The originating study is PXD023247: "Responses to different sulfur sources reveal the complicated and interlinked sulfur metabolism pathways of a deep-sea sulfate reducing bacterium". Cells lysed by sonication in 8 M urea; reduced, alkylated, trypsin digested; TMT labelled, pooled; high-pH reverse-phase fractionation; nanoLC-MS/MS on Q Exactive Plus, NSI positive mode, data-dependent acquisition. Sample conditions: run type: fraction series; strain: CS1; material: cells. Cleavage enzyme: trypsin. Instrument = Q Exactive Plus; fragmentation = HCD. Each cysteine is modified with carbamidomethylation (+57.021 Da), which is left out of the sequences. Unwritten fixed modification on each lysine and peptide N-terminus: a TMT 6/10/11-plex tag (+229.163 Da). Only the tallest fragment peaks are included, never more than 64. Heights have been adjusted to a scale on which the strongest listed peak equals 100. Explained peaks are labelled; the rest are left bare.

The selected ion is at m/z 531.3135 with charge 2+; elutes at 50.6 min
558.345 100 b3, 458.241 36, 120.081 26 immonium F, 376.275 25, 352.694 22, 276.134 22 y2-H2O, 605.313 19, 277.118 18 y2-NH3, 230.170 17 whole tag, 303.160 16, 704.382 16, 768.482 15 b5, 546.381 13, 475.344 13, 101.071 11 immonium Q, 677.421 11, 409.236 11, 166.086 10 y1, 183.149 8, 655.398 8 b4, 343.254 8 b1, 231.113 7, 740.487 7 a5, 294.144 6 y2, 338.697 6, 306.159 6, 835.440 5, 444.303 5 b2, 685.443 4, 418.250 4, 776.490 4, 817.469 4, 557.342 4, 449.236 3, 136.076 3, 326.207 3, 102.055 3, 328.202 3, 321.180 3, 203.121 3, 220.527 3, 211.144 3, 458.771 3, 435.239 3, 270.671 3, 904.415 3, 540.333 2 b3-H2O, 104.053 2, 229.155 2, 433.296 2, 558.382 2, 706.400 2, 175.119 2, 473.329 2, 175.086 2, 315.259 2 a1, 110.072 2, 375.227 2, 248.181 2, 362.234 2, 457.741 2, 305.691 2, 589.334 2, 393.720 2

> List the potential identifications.
ITNPLQF
Match confidence: 0.99